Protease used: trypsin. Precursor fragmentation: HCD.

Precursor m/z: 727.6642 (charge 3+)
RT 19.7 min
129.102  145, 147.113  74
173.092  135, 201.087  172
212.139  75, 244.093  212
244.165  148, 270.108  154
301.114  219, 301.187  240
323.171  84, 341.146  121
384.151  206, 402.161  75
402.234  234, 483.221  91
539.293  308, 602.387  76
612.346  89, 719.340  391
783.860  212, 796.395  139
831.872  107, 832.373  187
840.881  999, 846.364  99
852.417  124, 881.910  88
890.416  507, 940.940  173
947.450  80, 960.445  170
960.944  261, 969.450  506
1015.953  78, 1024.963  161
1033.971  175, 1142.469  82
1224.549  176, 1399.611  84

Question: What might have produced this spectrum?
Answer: (carb)-AEGTVNEGRPESDAADHTGPK
Match probability: 99%

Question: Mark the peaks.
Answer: 147.113 [y1], 244.165 [y2], 301.187 [y3], 402.234 [y4], 539.293 [y5], 796.395 [y8], 1224.549 [y12], 719.340 [y14^2], 783.860 [y15^2], 840.881 [y16^2], 890.416 [y17^2], 940.940 [y18^2], 969.450 [y19^2], 1033.971 [y20^2], 244.093 [b2], 301.114 [b3], 402.161 [b4], 129.102 [y1-18], 831.872 [y16-18^2], 832.373 [y16-17^2], 881.910 [y17-17^2], 960.445 [y19-18^2], 960.944 [y19-17^2], 1024.963 [y20-18^2], 384.151 [b4-18], 483.221 [b5-18]

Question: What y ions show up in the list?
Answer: y1, y2, y3, y4, y5, y8, y12, y14, y15, y16, y17, y18, y19 and y20.

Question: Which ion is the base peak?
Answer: m/z 840.881 = y16^2; the last 16 residues (NEGRPESDAADHTGPK), charge 2+.